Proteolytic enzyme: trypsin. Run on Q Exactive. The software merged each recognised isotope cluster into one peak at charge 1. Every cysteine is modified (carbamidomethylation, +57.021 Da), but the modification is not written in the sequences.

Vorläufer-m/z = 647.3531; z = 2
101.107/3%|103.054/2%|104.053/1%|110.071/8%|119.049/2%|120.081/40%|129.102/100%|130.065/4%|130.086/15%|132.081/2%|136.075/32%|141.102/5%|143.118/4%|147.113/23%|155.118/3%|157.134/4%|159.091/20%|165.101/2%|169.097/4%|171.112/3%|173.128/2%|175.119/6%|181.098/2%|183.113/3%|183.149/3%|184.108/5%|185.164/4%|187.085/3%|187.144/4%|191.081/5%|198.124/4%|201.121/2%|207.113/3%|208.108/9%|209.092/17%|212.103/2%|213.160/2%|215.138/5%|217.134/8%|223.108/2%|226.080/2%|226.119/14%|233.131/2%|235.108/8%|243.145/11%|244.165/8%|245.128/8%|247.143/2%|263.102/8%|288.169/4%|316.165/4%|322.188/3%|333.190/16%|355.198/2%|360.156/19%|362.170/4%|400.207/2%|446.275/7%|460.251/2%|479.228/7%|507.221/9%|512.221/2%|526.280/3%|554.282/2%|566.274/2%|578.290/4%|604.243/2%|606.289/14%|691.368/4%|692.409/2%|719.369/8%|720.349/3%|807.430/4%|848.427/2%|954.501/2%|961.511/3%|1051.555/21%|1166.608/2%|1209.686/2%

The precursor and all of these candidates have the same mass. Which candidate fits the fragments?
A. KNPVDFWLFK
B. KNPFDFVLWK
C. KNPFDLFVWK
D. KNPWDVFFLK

Option: B; peptide: KNPFDFVLWK. b and y ion matches: 5 for A, 11 for B, 9 for C and 5 for D.

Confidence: almost certain
Labelled peaks:
147.113 → y1+
333.190 → y2+
446.275 → y3+
692.409 → y5+
807.430 → y6+
954.501 → y7+
1051.555 → y8+
526.280 → y8++
243.145 → b2+
848.427 → b7+
961.511 → b8+
129.102 → y1-H2O+
130.086 → y1-NH3+
316.165 → y2-NH3+
226.119 → b2-NH3+
322.188 → b3-H2O+
101.107 → a1+
360.156 → PFD internal
362.170 → DFV internal
507.221 → PFDF internal
606.289 → PFDFV internal
719.369 → PFDFVL internal
120.081 → immonium F
159.091 → immonium W